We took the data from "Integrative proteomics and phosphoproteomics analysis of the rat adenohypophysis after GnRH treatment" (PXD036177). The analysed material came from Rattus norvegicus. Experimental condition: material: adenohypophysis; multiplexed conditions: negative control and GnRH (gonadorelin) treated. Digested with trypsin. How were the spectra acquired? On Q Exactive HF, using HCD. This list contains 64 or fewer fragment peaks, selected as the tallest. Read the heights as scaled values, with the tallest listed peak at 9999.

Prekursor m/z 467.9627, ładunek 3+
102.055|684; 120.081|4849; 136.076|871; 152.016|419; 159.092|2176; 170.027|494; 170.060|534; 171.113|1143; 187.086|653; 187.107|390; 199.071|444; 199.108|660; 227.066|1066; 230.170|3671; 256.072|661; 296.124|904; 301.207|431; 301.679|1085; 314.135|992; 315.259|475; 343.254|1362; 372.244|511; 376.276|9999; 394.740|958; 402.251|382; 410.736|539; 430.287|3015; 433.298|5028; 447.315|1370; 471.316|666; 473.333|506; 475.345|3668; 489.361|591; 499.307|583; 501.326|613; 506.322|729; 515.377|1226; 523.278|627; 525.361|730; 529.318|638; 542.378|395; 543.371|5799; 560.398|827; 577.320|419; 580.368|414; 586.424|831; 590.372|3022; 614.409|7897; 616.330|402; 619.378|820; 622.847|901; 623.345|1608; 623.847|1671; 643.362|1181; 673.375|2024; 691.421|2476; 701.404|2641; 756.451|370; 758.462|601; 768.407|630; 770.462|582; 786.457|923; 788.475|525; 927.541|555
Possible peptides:
1. [TMT6plex]-LSLAPTDVK[TMT6plex] - 99%
Calculated mass: 1400.8645 Da | Error: +1.3 ppm | Explained intensity: 53% | Bonds covered: 8 of 8 | Precursor neutral mass: 1400.866 Da | Stretches of unproven order: none
Peak assignments: int PT-CO = 171.113 | int PT = 199.108 | tag ion = 230.170 | int PTD-H2O = 296.124 | int PTD = 314.135 | a1 = 315.259 | b1 = 343.254 | y1 = 376.276 | y5²⁺ = 394.740 | b2 = 430.287 | y2 = 475.345 | a3 = 515.377 | b3-H2O = 525.361 | b3 = 543.371 | y3 = 590.372 | b4 = 614.409 | y4 = 691.421 | y5-H2O = 770.462 | y5 = 788.475 | b7 = 927.541